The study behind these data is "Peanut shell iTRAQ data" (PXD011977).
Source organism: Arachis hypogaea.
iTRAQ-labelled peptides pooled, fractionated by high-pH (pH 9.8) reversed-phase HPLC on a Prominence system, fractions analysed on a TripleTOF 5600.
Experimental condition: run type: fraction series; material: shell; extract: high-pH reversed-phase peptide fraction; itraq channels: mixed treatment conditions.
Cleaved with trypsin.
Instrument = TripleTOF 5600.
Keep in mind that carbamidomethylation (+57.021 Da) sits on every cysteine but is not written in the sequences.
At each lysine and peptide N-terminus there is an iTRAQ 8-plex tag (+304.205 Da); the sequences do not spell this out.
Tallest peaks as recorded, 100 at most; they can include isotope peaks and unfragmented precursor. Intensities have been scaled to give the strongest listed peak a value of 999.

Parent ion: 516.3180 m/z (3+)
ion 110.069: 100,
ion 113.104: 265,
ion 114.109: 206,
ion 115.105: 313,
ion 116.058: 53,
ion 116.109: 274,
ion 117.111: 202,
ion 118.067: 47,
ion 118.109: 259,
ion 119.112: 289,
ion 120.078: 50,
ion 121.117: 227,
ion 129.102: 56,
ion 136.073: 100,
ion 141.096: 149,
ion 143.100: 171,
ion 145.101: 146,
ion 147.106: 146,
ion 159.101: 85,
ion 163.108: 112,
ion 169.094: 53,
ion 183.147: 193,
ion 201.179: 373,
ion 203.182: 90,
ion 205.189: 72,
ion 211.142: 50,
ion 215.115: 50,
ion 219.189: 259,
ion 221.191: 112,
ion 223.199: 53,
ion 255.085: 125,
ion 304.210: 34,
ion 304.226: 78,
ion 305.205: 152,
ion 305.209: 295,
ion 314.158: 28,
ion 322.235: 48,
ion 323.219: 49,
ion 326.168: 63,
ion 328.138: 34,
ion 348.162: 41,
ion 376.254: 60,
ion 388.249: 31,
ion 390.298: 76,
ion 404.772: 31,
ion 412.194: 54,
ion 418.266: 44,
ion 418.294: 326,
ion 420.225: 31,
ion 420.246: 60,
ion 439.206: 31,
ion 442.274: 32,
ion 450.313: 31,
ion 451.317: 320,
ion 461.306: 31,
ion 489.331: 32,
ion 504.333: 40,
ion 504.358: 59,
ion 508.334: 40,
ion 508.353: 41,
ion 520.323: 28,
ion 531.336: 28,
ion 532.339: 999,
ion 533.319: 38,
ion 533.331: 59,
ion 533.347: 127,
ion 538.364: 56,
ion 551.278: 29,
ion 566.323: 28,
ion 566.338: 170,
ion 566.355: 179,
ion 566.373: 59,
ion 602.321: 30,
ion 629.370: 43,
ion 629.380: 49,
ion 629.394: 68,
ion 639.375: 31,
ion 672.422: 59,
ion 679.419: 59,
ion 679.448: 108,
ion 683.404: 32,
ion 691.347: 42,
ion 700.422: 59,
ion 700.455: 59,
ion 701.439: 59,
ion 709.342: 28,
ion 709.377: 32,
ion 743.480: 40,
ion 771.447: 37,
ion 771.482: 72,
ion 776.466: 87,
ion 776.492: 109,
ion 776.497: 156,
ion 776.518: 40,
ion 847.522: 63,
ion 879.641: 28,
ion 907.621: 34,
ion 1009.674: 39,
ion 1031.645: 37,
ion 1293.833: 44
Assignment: INPAAPLDK
Confidence: very strong, 99%
Next best: none in contention
PTMs: only the fixed ones
Molecular formula: C56[13C]14H119N17[15N]2O19
Monoisotopic mass: 1545.9340 Da
Share of listed intensity explained: 45%
Bond coverage: 8 of 8
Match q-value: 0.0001
Precursor neutral mass: 1545.932 Da
Explained peaks:
- 451.32: y1
- 566.34: y2
- 679.42: y3
- 776.49: y4
- 847.52: y5
- 418.29: b1
- 532.34: b2
- 629.39: b3
- 700.42: b4
- 771.48: b5
- 683.40: b4-NH3
- 390.30: a1
- 326.17: internal PLD
- 113.10: tag reporter
- 114.11: tag reporter
- 115.11: tag reporter
- 116.11: tag reporter
- 117.11: tag reporter
- 118.11: tag reporter
- 119.11: tag reporter
- 121.12: tag reporter
- 533.35: b2 M+1